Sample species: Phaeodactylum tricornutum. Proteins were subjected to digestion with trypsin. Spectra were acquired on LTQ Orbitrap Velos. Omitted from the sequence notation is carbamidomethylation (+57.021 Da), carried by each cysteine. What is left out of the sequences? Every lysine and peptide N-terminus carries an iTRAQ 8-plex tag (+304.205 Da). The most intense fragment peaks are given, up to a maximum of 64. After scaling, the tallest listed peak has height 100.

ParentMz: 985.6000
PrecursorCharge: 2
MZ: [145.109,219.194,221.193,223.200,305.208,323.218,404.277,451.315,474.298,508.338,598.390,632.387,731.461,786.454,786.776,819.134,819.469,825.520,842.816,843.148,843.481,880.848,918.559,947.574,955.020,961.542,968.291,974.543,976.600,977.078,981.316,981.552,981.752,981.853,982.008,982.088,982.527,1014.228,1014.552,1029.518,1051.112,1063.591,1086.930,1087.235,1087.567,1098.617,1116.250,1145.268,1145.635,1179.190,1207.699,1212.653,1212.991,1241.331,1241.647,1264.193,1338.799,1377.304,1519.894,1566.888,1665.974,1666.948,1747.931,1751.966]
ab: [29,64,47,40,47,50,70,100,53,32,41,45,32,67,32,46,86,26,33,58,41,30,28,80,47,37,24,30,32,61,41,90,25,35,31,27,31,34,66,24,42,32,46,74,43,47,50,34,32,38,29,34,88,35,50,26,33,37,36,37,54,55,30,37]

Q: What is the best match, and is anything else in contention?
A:
  VLDVETALNLFK	0.90

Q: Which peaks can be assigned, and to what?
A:
451.315 → y1
404.277 → b1
977.078 → prec-17^2+
632.387 → b3
598.390 → y2
961.542 → b6
1566.888 → y11
1519.894 → b11
1338.799 → y9
976.600 → prec-18^2+
731.461 → b4
825.520 → y4

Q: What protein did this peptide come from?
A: protochlorophyllide reductase (PHATRDRAFT_56588, B7G187), residues 360 to 371.